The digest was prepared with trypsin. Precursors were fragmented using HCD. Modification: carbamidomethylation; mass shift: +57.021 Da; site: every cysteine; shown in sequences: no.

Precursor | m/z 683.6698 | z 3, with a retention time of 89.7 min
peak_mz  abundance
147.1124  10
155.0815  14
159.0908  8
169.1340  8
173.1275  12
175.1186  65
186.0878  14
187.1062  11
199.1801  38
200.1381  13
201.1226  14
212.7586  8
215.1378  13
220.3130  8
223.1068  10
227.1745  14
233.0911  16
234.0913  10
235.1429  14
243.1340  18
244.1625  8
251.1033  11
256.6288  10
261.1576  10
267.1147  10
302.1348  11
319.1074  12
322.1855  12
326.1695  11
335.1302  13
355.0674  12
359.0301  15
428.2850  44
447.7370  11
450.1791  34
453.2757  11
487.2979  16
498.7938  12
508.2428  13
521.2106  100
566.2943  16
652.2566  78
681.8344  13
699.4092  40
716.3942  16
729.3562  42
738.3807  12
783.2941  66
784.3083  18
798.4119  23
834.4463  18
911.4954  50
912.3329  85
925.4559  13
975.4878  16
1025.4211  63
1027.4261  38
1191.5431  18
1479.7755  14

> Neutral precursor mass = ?
First m/z − 1.00728, then × 3: 2047.988 Da.

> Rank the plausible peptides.
1) LIKGEAGQNLLEMMACDR - very strong, 99%

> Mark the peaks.
169.13: b3-H2O++
175.12: y1
186.09: int. GQ
199.18: a2
215.14: int. LE-CO
227.17: b2
243.13: int. LE
447.74: b9-NH3++
450.18: y3
521.21: y4
652.26: y5
783.29: y6
911.50: b9
912.33: y7
1025.42: y8

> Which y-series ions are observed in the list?
y1, y3, y4, y5, y6, y7 and y8.

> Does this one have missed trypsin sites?
1 missed: after K3.

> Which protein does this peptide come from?
RANBP2-like and GRIP domain-containing protein 1 (RGPD1, P0DJD0), residues 325 to 342; it is shared, with other genes numbering 4.